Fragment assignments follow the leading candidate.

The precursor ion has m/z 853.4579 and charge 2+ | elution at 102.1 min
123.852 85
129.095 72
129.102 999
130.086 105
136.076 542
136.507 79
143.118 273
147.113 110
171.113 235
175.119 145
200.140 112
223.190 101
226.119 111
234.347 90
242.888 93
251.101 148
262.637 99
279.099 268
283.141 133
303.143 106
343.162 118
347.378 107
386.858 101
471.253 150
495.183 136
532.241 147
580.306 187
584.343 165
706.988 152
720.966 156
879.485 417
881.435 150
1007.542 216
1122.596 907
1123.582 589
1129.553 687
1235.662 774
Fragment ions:
175.119 y1 +R
580.306 y4 +EYI
879.485 y7 +SIV
1007.542 y8 +Q
1122.596 y9 +D
1235.662 y10 +L
171.113 b2 +VA
343.162 b4 +GD
471.253 b5 +K
584.343 b6 +L
143.118 a2
200.140 a3
136.076 immonium Y
Match: VAGDKLDQSIVEYIR [99%]
Modified residues: none | Elemental formula: C75H124N20O25 | Calculated monoisotopic mass: 1704.9046 Da | Observed mass: 1704.901 Da | Order not fixed by the main ion series: V1-A2, G3-D4, S9-V11, E12-I14

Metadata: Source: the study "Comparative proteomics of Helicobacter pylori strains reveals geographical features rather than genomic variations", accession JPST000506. The peptides come from proteins digested with trypsin.